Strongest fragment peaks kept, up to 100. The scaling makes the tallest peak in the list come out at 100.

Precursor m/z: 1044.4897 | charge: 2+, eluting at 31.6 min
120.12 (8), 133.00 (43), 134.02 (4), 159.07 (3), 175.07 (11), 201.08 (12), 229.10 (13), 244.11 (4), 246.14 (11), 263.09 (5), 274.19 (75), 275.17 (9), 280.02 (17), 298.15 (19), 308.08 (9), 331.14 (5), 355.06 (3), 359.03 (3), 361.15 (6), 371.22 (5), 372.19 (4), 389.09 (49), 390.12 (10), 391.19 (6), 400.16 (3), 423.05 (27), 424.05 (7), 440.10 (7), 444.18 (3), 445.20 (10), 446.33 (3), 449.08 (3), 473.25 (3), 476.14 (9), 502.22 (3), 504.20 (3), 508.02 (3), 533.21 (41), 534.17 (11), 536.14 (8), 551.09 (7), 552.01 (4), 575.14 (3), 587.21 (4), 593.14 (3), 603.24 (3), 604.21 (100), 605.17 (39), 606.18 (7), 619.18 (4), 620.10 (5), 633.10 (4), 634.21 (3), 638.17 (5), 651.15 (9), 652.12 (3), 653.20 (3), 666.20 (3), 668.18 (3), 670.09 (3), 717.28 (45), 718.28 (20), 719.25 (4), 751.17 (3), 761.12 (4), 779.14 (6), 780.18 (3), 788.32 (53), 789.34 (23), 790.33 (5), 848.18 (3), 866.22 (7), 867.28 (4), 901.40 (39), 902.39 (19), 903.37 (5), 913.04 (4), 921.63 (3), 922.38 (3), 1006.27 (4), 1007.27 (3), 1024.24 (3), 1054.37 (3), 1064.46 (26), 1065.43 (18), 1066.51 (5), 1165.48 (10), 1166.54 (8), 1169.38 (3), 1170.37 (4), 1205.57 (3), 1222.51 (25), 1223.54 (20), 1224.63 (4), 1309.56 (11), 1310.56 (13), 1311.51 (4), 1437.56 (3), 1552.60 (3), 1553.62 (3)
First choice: DLC[+57.0215]FDQSGTYLAIAGSDVR [0.95]
Elemental formula: C89H138N24O32S; Precursor error: +0.9 ppm; Explained intensity: 69%; Backbone bonds with an ion: 15 of 18; Source protein: Pre-mRNA-processing factor 19 (Prp19, Q7KLW9); Organism: Drosophila melanogaster; Order taken from the database: D1-L2, C3-F4, S16-D17
Marked peaks: 604.21 y6, 274.19 y2, 788.32 y8, 389.09 y3 or b3, 717.28 y7, 533.21 y5, 605.17 y6 iso1, 901.40 y9, 1064.46 y10, 1222.51 y12, 789.34 y8 iso1, 1223.54 y12 iso1, 718.28 y7 iso1, 902.39 y9 iso1, 1065.43 y10 iso1, 229.10 b2, 201.08 a2, 175.07 y1, 1309.56 y13, 534.17 y5 iso1, 1165.48 y11, 476.14 y4, 651.15 b5, 536.14 b4, 1166.54 y11 iso1, 120.12 immonium F, 866.22 b7, 779.14 b6, 361.15 a3, 761.12 b6-H2O, 587.21 y6-NH3, 867.28 b7 iso1, 1006.27 b9-H2O, 633.10 b5-H2O, 1170.37 b10-NH3, 1552.60 y15, 780.18 b6 iso1, 848.18 b7-H2O, 1169.38 b10-H2O, 652.12 b5 iso1, 1437.56 y14, 1024.24 b9, 751.17 a6, 1553.62 y15 iso1, 1205.57 y12-NH3

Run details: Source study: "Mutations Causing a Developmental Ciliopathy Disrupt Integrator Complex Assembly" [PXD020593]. Organisms in this study: Drosophila melanogaster and Homo sapiens. Conditions of this sample: strain: S2. The proteins were cleaved with trypsin. Measurements were performed with Orbitrap Fusion as the instrument. Low-resolution MS/MS; allow 0.5 m/z on fragment masses.